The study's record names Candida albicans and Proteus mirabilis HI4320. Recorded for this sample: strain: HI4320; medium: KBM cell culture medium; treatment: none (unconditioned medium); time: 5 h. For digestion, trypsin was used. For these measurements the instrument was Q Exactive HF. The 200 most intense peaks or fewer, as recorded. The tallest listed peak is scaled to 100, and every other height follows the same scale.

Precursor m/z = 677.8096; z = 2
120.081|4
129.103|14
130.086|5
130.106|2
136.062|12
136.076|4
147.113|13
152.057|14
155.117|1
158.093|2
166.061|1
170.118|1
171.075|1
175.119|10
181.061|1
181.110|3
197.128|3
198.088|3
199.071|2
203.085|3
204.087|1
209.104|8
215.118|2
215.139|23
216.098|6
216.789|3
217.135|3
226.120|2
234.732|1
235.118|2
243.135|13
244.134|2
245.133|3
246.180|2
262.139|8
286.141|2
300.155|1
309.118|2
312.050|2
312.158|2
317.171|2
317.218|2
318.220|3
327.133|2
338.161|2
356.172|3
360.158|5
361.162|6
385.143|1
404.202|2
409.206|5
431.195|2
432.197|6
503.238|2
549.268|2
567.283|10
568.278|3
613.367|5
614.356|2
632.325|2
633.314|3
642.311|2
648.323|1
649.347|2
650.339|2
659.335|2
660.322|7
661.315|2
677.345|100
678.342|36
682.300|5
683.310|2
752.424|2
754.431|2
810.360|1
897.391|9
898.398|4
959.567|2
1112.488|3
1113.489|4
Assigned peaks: a2 (215.139); y1-H2O (129.103); b2 (243.135); y1 (147.113); y5 (567.283); y8 (897.391); y2 (262.139); y6 (682.300); y3 (409.206); y1-NH3 (130.086); imm. F (120.081); y8+i (898.398); y10+i (1113.489); y10 (1112.488); y6+i (683.310); y5-H2O (549.268); y1-H2O+i (130.106); b3-H2O (312.158); y7 (810.360)
First choice: LESQSQDGTFDK [very strong, 99%]
Modifications: none
Formula: C56H87N15O24
Theoretical neutral mass: 1353.6048 Da
Mass error: -0.1 ppm
Share of listed intensity explained: 29%
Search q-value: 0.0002
Source protein: Small ribosomal subunit protein uS2 (rpsB, B4F2D3)